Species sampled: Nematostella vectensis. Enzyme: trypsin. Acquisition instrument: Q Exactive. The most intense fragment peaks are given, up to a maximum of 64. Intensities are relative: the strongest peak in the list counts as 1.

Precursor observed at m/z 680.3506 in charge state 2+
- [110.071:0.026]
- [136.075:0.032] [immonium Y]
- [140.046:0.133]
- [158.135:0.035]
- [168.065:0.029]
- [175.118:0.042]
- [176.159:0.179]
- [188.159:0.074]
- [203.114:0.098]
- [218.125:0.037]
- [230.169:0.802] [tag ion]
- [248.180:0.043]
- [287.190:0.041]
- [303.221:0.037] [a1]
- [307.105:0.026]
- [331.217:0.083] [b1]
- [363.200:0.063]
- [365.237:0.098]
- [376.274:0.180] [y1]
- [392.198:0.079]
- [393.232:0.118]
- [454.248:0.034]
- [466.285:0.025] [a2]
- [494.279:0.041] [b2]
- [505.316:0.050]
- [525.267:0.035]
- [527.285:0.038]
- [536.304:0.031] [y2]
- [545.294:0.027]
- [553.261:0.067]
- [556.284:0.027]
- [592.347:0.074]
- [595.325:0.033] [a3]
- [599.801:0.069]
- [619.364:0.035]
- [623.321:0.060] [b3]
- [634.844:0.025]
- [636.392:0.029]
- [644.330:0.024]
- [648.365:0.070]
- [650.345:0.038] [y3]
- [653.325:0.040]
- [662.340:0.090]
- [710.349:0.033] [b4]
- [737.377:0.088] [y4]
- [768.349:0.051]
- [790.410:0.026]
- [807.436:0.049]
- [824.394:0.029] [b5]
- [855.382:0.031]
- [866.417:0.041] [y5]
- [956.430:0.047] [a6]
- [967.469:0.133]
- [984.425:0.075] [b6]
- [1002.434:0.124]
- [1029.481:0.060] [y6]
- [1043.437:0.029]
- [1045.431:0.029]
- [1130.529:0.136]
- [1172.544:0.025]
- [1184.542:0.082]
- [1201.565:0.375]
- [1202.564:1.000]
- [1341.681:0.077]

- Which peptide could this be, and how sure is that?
  (tmt)-TYESNC(cam)K(tmt) (confidence 99%)

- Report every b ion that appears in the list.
  b1, b2, b3, b4, b5 and b6.

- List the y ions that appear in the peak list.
  y1, y2, y3, y4, y5 and y6.

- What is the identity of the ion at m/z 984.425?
  The ion b6 accounts for m/z 984.425: the first 6 residues (TYESNC), charge 1+.